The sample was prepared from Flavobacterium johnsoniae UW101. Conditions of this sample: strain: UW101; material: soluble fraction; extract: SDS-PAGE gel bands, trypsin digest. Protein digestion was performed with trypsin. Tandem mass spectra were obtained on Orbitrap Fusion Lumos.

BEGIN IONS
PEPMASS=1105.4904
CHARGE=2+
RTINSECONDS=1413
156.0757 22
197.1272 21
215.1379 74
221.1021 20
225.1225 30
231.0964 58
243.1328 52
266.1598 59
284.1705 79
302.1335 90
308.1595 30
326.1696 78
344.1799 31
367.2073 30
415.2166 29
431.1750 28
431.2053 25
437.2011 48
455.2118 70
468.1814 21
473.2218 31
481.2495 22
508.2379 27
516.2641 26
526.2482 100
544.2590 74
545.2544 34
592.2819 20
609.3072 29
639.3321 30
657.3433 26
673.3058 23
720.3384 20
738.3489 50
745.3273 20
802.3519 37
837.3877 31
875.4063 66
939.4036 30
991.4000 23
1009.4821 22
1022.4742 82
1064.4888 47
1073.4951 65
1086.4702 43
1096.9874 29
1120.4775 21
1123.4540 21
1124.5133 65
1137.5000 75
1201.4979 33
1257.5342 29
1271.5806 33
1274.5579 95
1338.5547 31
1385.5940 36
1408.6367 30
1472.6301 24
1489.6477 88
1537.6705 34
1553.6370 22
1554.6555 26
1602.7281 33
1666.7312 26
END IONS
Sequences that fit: {"ELTEALSQHDFHEQNM(ox)HK": 0.99}
Elemental formula: C93H140N28O33S
Precursor mass error: -8.9 ppm
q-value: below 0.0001
From protein: 2,3-bisphosphoglycerate-independent phosphoglycerate mutase (gpmI, A5FJ26)
Precursor neutral mass: 2208.966 Da
Stretches of unproven order: E1-L2, S7-Q8, H17-K18
Labelled peaks:
mz,ion
215.1379,a2
225.1225,b2-H2O
231.0964,TE internal
243.1328,b2
266.1598,y2-H2O
284.1705,y2
302.1335,TEA internal
326.1696,b3-H2O
344.1799,b3
367.2073,y3-CH4SO
415.2166,LTEA internal
431.2053,y3
455.2118,b4-H2O
468.1814,SQHD internal
473.2218,b4
481.2495,y4-CH4SO
516.2641,a5
526.2482,b5-H2O
544.2590,b5
545.2544,y4
609.3072,y5-CH4SO
639.3321,b6-H2O
657.3433,b6
673.3058,y5
738.3489,y6-CH4SO
802.3519,y6
875.4063,y7-CH4SO
939.4036,y7
1009.4821,b9
1022.4742,y8-CH4SO
1073.4951,prec-CH4SO²⁺
1086.4702,y8
1096.9874,prec-NH3²⁺
1124.5133,b10
1137.5000,y9-CH4SO
1201.4979,y9
1271.5806,b11
1274.5579,y10-CH4SO
1338.5547,y10
1408.6367,b12
1489.6477,y12-CH4SO
1537.6705,b13
1553.6370,y12
1602.7281,y13-CH4SO
1666.7312,y13